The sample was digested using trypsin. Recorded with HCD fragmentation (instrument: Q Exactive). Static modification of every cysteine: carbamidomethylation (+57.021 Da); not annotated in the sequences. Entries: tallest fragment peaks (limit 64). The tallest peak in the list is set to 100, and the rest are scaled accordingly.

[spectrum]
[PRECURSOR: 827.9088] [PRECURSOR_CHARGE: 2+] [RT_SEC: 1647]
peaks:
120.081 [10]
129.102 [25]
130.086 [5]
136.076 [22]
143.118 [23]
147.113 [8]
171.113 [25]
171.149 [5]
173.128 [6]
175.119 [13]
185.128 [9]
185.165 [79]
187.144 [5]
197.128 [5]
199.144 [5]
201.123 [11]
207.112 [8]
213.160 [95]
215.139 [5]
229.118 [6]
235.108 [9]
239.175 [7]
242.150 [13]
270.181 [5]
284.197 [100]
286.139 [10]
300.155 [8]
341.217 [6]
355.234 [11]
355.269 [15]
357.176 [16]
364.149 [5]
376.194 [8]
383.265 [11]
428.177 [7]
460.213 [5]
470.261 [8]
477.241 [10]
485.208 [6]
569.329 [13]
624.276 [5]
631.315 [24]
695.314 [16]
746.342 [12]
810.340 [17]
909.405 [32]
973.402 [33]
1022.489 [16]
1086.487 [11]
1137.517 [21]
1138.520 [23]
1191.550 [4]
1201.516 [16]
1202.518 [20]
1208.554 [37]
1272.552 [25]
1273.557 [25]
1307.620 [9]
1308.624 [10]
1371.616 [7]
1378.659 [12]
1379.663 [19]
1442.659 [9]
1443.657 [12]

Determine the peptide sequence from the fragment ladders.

The precursor's neutral mass is 1653.803 Da, given m/z 827.9088 and charge 2+.

In the y series, reading runs from the C-terminus and begins at water plus a proton (19.018):
y1 175.119: +156.101 = R
y3 376.194: +201.075 = possibly N + S
y4 477.241: +101.047 = T
y5 624.276: +147.035 = M(+15.99)
y6 695.314: +71.038 = A
y7 810.340: +115.026 = D
y8 973.402: +163.062 = Y
y9 1086.487: +113.085 = L/I
y10 1201.516: +115.029 = D
y11 1272.552: +71.036 = A
y12 1371.616: +99.064 = V
y13 1442.659: +71.043 = A
Interval from the last y ion to the full peptide (MH+): 212.15 = possibly L/I + V

Beginning at a proton (1.007), read the b ions from the N-terminus:
b2 213.160: +212.153 = possibly L/I + V
b3 284.197: +71.037 = A
b4 383.265: +99.068 = V
b? 569.329: +186.064 = possibly W, or A + D, or E + G

Together the steps give {212.153}AVADLYDAM(ox)T{201.075}R, with each open stretch written as its mass. L stands for leucine or isoleucine, which have the same mass.

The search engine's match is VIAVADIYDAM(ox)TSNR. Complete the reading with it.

The gap of 212.153 is VI, calculated 212.152.
The gap of 201.075 is SN, calculated 201.075.
Peptide mass: 1653.803 Da (calculated).

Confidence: 99%
Peak assignments: 136.076 = imm Y | 143.118 = internal AV-28 | 171.113 = internal AV | 175.119 = y1 | 185.128 = internal IA | 185.165 = a2 | 201.123 = internal DI-28 | 213.160 = b2 | 229.118 = internal DI | 242.150 = internal AVA | 284.197 = b3 | 286.139 = internal VAD | 300.155 = internal ADI | 355.234 = internal IAVA | 355.269 = a4 | 357.176 = internal AVAD | 376.194 = y3 | 383.265 = b4 | 460.213 = y4-17 | 477.241 = y4 | 569.329 = b6 | 624.276 = y5 | 631.315 = y6-64 | 695.314 = y6 | 746.342 = y7-64 | 810.340 = y7 | 909.405 = y8-64 | 973.402 = y8 | 1022.489 = y9-64 | 1086.487 = y9 | 1137.517 = y10-64 | 1138.520 = y10-64 M+1 | 1201.516 = y10 | 1202.518 = y10 M+1 | 1208.554 = y11-64 | 1272.552 = y11 | 1273.557 = y11 M+1 | 1307.620 = y12-64 | 1308.624 = y12-64 M+1 | 1371.616 = y12 | 1378.659 = y13-64 | 1379.663 = y13-64 M+1 | 1442.659 = y13 | 1443.657 = y13 M+1